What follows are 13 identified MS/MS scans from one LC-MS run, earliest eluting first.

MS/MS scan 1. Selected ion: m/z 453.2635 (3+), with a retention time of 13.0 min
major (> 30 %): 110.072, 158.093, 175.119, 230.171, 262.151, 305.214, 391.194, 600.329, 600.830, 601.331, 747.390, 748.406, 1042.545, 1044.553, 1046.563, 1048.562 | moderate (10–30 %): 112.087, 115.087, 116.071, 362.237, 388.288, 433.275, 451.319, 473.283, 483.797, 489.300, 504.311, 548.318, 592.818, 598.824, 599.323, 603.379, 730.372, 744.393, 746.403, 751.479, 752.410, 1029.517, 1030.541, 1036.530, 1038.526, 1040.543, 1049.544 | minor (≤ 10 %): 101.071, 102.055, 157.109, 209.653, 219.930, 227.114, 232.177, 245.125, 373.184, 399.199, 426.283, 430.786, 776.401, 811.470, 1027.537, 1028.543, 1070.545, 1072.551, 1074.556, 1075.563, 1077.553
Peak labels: y1 = 175.119 | y2 = 262.151 | y3 = 391.194 | b1 = 362.237 | b3^2 = 426.283 | b4^2 = 483.797 | b5^2 = 548.318 | y1-H2O = 157.109 | y1-NH3 = 158.093 | y2-NH3 = 245.125 | y3-H2O = 373.184 | Imm-E = 102.055 | Imm-R-NH3 = 112.087 | tag ion = 305.214
Possible identities: {"(+304.21)-GGK(+304.21)DESR at M+1": "near certain, 98%"}

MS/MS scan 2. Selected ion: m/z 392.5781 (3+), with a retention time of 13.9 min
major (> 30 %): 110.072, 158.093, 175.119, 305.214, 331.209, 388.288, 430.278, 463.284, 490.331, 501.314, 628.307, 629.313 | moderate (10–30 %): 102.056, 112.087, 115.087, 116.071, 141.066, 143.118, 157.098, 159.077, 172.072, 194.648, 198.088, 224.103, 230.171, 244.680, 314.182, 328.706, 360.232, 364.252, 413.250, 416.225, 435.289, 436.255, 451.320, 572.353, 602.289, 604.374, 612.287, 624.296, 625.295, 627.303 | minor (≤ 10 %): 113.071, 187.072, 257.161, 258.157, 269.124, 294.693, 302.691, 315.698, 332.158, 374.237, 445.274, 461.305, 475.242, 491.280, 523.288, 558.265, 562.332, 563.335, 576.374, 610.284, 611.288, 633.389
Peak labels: y1 = 175.119 | y3 = 331.209 | y4 = 430.278 | y5 = 501.314 | y6 = 572.353 | b2 = 490.331 | b3 = 604.374 | b3^2 = 302.691 | y1-NH3 = 158.093 | y2-NH3 = 257.161 | y3-NH3 = 314.182 | y4-NH3 = 413.250 | a3 = 576.374 | Imm-R-NH3 = 112.087 | tag ion = 305.214
Possible identities: {"K(+304.21)GNAAVGVR": "very likely, 90%"}

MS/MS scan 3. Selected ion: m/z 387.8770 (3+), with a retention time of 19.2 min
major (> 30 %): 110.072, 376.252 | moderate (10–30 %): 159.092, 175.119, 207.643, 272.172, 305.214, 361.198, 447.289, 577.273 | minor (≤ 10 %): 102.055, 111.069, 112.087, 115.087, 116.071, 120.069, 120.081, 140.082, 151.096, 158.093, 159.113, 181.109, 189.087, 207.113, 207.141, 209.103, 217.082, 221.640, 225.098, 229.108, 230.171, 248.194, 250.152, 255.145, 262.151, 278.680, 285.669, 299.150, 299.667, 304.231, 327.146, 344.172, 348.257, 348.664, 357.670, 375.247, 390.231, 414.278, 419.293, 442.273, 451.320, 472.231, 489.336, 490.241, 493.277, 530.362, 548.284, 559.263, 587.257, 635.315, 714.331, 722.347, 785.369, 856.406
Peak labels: y1 = 175.119 | y2 = 361.198 | y3 = 490.241 | y4 = 577.273 | y5 = 714.331 | y5^2 = 357.670 | y6 = 785.369 | b1 = 376.252 | b2 = 447.289 | y1-NH3 = 158.093 | y2-NH3 = 344.172 | y3-H2O = 472.231 | y4-H2O = 559.263 | y5-H2O^2 = 348.664 | a1 = 348.257 | a2 = 419.293 | internal AH-CO = 181.109 | internal SE-CO = 189.087 | internal AH = 209.103 | internal SE = 217.082 | internal HS = 225.098 | Imm-E = 102.055 | Imm-H = 110.072 | Imm-R-NH3 = 112.087 | Imm-W = 159.092 | tag ion = 305.214
Possible identities: {"(+304.21)-AAHSEWR at M+1": "near certain, 99%"}

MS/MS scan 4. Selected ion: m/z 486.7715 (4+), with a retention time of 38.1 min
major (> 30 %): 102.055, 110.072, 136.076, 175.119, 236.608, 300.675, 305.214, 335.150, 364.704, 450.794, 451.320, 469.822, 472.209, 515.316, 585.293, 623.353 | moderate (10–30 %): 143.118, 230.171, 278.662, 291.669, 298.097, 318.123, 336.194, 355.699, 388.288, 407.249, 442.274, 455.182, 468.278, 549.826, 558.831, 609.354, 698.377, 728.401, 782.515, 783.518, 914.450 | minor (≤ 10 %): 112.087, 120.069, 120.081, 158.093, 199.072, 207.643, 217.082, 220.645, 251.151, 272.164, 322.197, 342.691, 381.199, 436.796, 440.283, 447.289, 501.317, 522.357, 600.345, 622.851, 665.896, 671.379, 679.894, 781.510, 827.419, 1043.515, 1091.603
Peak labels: y1 = 175.119 | y2 = 335.150 | y3 = 472.209 | y3^2 = 236.608 | y4 = 585.293 | y5 = 698.377 | y6 = 827.419 | y7 = 914.450 | b1 = 468.278 | b2^2 = 450.794 | b3^2 = 515.316 | b4^2 = 558.831 | b5^2 = 623.353 | b6^2 = 679.894 | y1-NH3 = 158.093 | y2-NH3 = 318.123 | y3-NH3 = 455.182 | b4-H2O^2 = 549.826 | b6-NH3^2 = 671.379 | a1 = 440.283 | internal ES-H2O = 199.072 | internal ES = 217.082 | internal IH = 251.151 | internal HC(+57.02) = 298.097 | Imm-E = 102.055 | Imm-H = 110.072 | Imm-R-NH3 = 112.087 | Imm-Y = 136.076 | tag ion = 305.214
Possible identities: {"(+304.21)-YK(+304.21)ESELIHC(+57.02)R at M+1": "near certain, 99%"}

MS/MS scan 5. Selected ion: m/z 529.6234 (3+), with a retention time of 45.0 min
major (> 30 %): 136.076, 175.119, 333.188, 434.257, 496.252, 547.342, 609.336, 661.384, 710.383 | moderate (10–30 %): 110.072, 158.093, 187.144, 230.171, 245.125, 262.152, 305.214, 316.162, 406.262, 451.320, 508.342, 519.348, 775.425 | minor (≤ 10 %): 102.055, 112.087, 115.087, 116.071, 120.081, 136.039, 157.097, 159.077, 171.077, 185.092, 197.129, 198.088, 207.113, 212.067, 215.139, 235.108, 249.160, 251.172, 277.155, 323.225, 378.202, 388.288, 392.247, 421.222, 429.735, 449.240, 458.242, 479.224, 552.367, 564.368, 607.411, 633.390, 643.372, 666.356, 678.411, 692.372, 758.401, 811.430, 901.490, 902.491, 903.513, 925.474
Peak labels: y1 = 175.119 | y2 = 262.152 | y3 = 333.188 | y4 = 496.252 | y5 = 609.336 | y6 = 710.383 | y7 = 811.430 | y8 = 925.474 | b1 = 434.257 | b2 = 547.342 | b3 = 661.384 | b4 = 775.425 | y1-NH3 = 158.093 | y2-NH3 = 245.125 | y3-NH3 = 316.162 | y4-NH3 = 479.224 | y6-H2O = 692.372 | b3-H2O = 643.372 | b4-NH3 = 758.401 | a1 = 406.262 | a2 = 519.348 | a3 = 633.390 | internal AS = 159.077 | internal TL-CO = 187.144 | internal TL-H2O = 197.129 | internal YA-CO = 207.113 | internal TL = 215.139 | internal YA = 235.108 | internal LY-CO = 249.160 | internal LY = 277.155 | internal TLY = 378.202 | internal TLYA = 449.240 | Imm-E = 102.055 | Imm-R-NH3 = 112.087 | Imm-Y = 136.076 | tag ion = 305.214
Possible identities: {"(+304.21)-ELNNTTLYASR at M+1": "near certain, 99%"}

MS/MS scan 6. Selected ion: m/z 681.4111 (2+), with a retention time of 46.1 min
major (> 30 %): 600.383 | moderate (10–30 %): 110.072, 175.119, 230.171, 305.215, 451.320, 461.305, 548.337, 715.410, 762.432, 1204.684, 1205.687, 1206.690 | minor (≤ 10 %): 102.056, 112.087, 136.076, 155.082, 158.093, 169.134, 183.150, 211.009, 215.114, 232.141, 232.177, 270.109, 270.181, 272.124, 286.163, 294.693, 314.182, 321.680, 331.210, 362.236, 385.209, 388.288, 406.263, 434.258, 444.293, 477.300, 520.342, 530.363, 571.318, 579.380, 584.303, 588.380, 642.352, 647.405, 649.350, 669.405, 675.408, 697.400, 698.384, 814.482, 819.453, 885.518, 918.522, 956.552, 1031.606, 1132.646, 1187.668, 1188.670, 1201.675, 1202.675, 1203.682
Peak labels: y1 = 175.119 | y2 = 232.141 | y3 = 331.210 | y4 = 444.293 | y6 = 600.383 | y7 = 715.410 | y8 = 814.482 | y9 = 885.518 | y10 = 956.552 | b1 = 406.263 | b2 = 477.300 | b3 = 548.337 | b4 = 647.405 | b5 = 762.432 | b6 = 819.453 | b7 = 918.522 | b8 = 1031.606 | y1-NH3 = 158.093 | y2-NH3 = 215.114 | y3-NH3 = 314.182 | y7-NH3 = 698.384 | a3 = 520.342 | internal GVL = 270.181 | internal VN(+0.98)G = 272.124 | internal N(+0.98)GVL = 385.209 | Imm-R-NH3 = 112.087 | tag ion = 305.215
Possible identities: {"(+304.21)-TAAVN(+0.98)GVLVGR": "near certain, 99%"}

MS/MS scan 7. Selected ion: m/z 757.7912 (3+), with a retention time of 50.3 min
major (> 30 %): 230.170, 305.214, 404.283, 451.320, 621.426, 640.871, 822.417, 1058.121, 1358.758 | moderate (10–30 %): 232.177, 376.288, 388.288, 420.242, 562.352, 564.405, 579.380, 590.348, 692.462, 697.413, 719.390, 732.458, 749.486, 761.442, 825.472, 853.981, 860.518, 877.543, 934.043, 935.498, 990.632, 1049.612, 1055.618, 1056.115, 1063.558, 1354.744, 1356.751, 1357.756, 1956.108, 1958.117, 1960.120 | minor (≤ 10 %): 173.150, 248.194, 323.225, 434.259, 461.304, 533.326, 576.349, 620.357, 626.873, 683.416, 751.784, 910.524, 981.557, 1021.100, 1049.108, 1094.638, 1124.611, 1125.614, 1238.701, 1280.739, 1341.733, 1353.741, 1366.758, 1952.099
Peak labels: y1 = 451.320 | y2 = 564.405 | y3 = 621.426 | y4 = 749.486 | y5 = 877.543 | y6 = 990.632 | y11^2 = 934.043 | b1 = 404.283 | b2 = 461.304 | b3 = 590.348 | b4 = 719.390 | b5^2 = 576.349 | b6 = 1280.739 | b6^2 = 640.871 | b7^2 = 697.413 | b8^2 = 761.442 | b9^2 = 825.472 | b10^2 = 853.981 | b11^2 = 910.524 | y4-NH3 = 732.458 | y5-NH3 = 860.518 | a1 = 376.288 | a3 = 562.352 | prec-NH3^3 = 751.784 | tag ion = 305.214
Possible identities: {"(+304.21)-VGEEK(+304.21)EIQQGLK(+304.21) at M+1": "near certain, 99%"}

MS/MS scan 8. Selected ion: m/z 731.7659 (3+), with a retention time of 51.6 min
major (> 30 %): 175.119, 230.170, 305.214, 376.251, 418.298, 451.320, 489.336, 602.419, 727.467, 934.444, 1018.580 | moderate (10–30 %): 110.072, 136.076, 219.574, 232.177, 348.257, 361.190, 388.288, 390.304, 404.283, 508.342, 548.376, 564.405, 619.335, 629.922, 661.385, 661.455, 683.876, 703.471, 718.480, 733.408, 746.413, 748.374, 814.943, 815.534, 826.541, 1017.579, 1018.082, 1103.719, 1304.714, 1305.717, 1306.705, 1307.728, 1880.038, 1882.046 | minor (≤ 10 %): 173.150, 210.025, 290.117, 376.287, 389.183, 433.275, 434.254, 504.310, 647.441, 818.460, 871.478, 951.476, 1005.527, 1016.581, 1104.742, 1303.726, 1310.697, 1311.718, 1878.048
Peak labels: y1 = 451.320 | y2 = 564.405 | y3 = 727.467 | y4 = 826.541 | y5^2 = 629.922 | b1 = 376.251 | b2 = 433.275 | b3 = 504.310 | b4 = 619.335 | b5 = 748.374 | b7 = 934.444 | b8^2 = 683.876 | b9^2 = 733.408 | b10^2 = 814.943 | b11^2 = 871.478 | a1 = 348.257 | Imm-Y = 136.076 | tag ion = 305.214
Possible identities: {"(+304.21)-AGADEADK(+304.21)VYLK(+304.21) at M+1": "near certain, 99%"}

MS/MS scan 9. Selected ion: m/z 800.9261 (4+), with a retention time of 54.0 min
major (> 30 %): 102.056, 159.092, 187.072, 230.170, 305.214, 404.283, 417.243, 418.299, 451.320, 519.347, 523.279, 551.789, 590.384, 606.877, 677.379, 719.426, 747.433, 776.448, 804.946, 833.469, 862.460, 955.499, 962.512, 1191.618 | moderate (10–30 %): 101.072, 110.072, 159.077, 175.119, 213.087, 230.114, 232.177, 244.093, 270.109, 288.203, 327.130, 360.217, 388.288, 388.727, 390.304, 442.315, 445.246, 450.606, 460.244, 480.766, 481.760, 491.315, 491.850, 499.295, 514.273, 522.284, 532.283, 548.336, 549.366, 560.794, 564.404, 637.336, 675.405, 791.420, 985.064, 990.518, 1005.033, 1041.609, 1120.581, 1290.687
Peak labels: y1 = 451.320 | y2^2 = 442.315 | y3^2 = 491.850 | y4^2 = 549.366 | y5^2 = 606.877 | y6^2 = 675.405 | y6^3 = 450.606 | y8^2 = 747.433 | y9^2 = 804.946 | y10^2 = 862.460 | y11^2 = 955.499 | y11^3 = 637.336 | y12^2 = 1005.033 | b1 = 418.299 | b2 = 519.347 | b3 = 590.384 | b4 = 719.426 | b5 = 776.448 | b6 = 833.469 | b7 = 962.512 | b9 = 1120.581 | b10 = 1191.618 | b11 = 1290.687 | a1 = 390.304 | internal TG = 159.077 | internal EG = 187.072 | internal TGA = 230.114 | internal EGG = 244.093 | Imm-E = 102.056 | Imm-H = 110.072 | Imm-W = 159.092 | tag ion = 305.214
Possible identities: {"(+304.21)-LTAEGGETGAVWDDGSHDDVK(+304.21)K(+304.21) at M+1": "near certain, 99%"}

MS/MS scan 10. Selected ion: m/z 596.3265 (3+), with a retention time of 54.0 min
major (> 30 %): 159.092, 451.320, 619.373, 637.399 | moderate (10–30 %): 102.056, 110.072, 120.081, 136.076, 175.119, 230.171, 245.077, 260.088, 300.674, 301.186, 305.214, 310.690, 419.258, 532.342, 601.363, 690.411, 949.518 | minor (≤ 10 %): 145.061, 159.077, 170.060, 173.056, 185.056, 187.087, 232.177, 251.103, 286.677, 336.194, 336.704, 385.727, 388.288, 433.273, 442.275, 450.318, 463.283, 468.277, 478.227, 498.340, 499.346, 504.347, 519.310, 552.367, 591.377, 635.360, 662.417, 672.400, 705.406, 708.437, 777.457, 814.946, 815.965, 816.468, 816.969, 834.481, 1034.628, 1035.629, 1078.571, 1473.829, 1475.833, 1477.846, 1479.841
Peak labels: y1 = 451.320 | y2 = 637.399 | y3 = 708.437 | b1 = 419.258 | b2 = 532.342 | b3 = 619.373 | b4 = 690.411 | y2-NH3^2 = 310.690 | b3-H2O = 601.363 | b4-H2O = 672.400 | a2 = 504.347 | a3 = 591.377 | a4 = 662.417 | internal SG = 145.061 | internal SA = 159.077 | internal GD = 173.056 | internal DE = 245.077 | internal SGD = 260.088 | Imm-E = 102.056 | Imm-W = 159.092 | tag ion = 305.214
Possible identities: {"(+304.21)-NLSASGDEAWK(+304.21) at M+1": "near certain, 99%"}

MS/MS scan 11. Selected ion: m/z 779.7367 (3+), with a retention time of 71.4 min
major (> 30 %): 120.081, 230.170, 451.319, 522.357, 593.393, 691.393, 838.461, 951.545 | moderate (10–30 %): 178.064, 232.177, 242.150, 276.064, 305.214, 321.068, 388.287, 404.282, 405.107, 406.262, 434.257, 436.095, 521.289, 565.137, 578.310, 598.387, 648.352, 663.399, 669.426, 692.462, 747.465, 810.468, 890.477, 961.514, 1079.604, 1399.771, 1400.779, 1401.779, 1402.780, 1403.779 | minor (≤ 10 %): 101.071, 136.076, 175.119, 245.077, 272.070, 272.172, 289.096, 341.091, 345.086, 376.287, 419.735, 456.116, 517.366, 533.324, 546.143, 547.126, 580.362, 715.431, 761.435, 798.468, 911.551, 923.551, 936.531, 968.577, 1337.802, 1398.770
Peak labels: y1 = 451.319 | y2 = 522.357 | y3 = 593.393 | y4 = 692.462 | y6 = 936.531 | b1 = 406.262 | b2 = 521.289 | b3 = 578.310 | b4 = 691.393 | b5 = 838.461 | b6 = 951.545 | b7 = 1079.604 | a4 = 663.399 | a5 = 810.468 | a6 = 923.551 | internal LQ = 242.150 | internal DE = 245.077 | internal C(+57.02)D = 276.064 | internal QC(+57.02) = 289.096 | internal C(+57.02)C(+57.02) = 321.068 | internal C(+57.02)DE = 405.107 | internal C(+57.02)C(+57.02)D = 436.095 | internal C(+57.02)C(+57.02)DE = 565.137 | Imm-Q = 101.071 | Imm-F = 120.081 | tag ion = 305.214
Possible identities: {"(+304.21)-TDGLFLQC(+57.02)C(+57.02)DEVAAK(+304.21) at M+2": "near certain, 99%"}

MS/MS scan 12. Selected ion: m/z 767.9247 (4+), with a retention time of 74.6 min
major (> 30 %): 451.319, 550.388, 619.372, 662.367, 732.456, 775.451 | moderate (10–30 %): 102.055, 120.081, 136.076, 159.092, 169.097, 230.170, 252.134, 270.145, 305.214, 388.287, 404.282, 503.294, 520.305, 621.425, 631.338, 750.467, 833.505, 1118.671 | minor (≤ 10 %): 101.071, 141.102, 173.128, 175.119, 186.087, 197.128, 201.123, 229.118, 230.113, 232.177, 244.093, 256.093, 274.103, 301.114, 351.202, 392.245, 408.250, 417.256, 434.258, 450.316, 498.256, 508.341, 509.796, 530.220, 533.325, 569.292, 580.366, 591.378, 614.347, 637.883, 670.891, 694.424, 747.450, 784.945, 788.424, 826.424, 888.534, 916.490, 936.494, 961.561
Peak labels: y1 = 451.319 | y4^2 = 580.366 | y5^2 = 637.883 | y6^2 = 694.424 | b1 = 434.258 | b2 = 533.325 | b3 = 662.367 | b4 = 775.451 | b5 = 888.534 | a4 = 747.450 | Imm-Q = 101.071 | Imm-E = 102.055 | Imm-F = 120.081 | Imm-Y = 136.076 | tag ion = 305.214
Possible identities: {"(+304.21)-EVELLQGYSNNEIDEFK(+304.21)K(+304.21) at M+1": "very likely, 85%", "something else": "long shot, 15%"}

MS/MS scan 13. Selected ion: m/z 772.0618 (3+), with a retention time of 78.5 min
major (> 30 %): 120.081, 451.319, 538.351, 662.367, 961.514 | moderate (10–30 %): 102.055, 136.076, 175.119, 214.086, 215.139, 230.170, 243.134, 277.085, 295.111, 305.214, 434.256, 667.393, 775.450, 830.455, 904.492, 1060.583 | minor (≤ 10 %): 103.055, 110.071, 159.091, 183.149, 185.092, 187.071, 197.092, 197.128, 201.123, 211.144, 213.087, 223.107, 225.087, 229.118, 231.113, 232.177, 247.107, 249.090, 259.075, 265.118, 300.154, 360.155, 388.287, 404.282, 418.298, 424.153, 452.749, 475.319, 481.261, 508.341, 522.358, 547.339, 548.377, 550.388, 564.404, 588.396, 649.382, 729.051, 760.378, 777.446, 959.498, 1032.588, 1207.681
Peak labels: y1 = 451.319 | y2 = 538.351 | y3 = 667.393 | y4 = 830.455 | y5 = 959.498 | b1 = 434.256 | b2 = 547.339 | b3 = 662.367 | b4 = 775.450 | b5 = 904.492 | b6 = 961.514 | b7 = 1060.583 | y3-H2O = 649.382 | a7 = 1032.588 | internal EG = 187.071 | internal LD-CO = 201.123 | internal LE-CO = 215.139 | internal LD = 229.118 | internal LE = 243.134 | internal M(+15.99)E-CO = 249.090 | internal M(+15.99)E-H2O = 259.075 | internal M(+15.99)E = 277.085 | internal FM(+15.99) = 295.111 | internal LEG = 300.154 | internal FM(+15.99)E = 424.153 | Imm-E = 102.055 | Imm-F = 120.081 | Imm-Y = 136.076 | tag ion = 305.214
Possible identities: {"(+304.21)-ELDLEGVFM(+15.99)EYESK(+304.21) at M+1": "near certain, 99%"}

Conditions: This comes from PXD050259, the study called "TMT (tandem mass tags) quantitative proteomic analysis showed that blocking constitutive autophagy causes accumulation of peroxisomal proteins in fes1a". The material is from Arabidopsis thaliana. Conditions of this sample: material: seedlings; medium: MS solid medium. For digestion, trypsin was used. Note that the data were acquired on Q Exactive HF with HCD fragmentation.